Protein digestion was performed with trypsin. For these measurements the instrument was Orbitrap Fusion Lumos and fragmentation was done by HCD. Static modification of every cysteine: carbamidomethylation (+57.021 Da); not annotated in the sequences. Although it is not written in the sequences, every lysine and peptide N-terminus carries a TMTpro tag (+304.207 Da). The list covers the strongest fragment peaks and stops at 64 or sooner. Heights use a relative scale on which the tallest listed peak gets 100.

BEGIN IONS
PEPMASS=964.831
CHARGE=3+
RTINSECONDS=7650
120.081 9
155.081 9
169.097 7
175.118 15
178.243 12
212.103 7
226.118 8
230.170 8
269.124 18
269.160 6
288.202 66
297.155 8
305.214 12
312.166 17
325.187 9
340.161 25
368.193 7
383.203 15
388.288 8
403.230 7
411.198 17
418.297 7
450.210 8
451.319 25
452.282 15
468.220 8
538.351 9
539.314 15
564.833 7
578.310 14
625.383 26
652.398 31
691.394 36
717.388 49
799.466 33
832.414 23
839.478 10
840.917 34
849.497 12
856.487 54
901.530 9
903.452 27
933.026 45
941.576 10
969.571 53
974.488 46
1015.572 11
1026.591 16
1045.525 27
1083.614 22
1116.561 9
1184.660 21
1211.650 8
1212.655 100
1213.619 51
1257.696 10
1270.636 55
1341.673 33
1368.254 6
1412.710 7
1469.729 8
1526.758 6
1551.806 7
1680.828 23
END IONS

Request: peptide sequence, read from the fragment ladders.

Precursor m/z = 964.831, charge = 3+, neutral mass = 2891.471 Da.

y series, read from the C-terminus, starting from water plus a proton (19.018):
y1 175.118: +156.100 = R
y2 288.202: +113.084 = L/I
y3 403.230: +115.028 = D
y? 717.388: +314.158 = a gap that this step does not resolve
y? 832.414: +115.026 = D
y? 903.452: +71.038 = A
y? 974.488: +71.036 = A
y? 1045.525: +71.037 = A
y? 1116.561: +71.036 = A
y? 1213.619: +97.058 = P
y? 1270.636: +57.017 = G
y? 1341.673: +71.037 = A
y? 1412.710: +71.037 = A
y? 1469.729: +57.019 = G
y? 1526.758: +57.029 = G
y? 1680.828: +154.070 = a gap that may be G + P (this step gives no order)
Spacing between the final y ion and MH+: 1211.65 = a gap that this step does not resolve

b ions, from the N-terminus, starting at a proton (1.007):
b1 452.282: +451.275 = F with the terminal +304.21
b2 539.314: +87.032 = S
b3 652.398: +113.084 = L/I
b4 799.466: +147.068 = F
b5 856.487: +57.021 = G
b6 969.571: +113.084 = L/I
b7 1026.591: +57.020 = G
b8 1083.614: +57.023 = G
b9 1212.655: +129.041 = E
b? 1551.806: +339.151 = a gap that this step does not resolve

These steps get as far as FSLFGLGGE[154.070]GGAAGPAAAAD[314.158]DLR, leaving the gaps open. L = Leu or Ile.

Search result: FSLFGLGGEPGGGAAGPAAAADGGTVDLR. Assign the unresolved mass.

154.070: PG, 154.074 by calculation
314.158: GGTV, 314.159 by calculation
Its calculated mass is 2891.474 Da, and the precursor gives 2891.471.

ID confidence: 99%
Ion assignments: 1212.655 b9 | 288.202 y2 | 1270.636 y14 | 856.487 b5 | 969.571 b6 | 1213.619 y13 | 717.388 y7 | 974.488 y10 | 840.917 y20^2+ | 1341.673 y15 | 799.466 b4 | 652.398 b3 | 903.452 y9 | 1045.525 y11 | 340.161 int PGGGA | 1680.828 y20 | 832.414 y8 | 1083.614 b8 | 1184.660 a9 | 269.124 int PGGG | 411.198 int PGGGAA | 1026.591 b7 | 452.282 b1 | 175.118 y1 | 539.314 b2 | 305.214 intact tag | 941.576 a6 | 1116.561 y12 | 120.081 imm. F | 155.081 int PG | 1469.729 y17 | 297.155 int AAGP | 226.118 int AGP | 403.230 y3 | 212.103 int PGG | 1412.710 y16 | 1551.806 b14 | 169.097 int PA | 1526.758 y18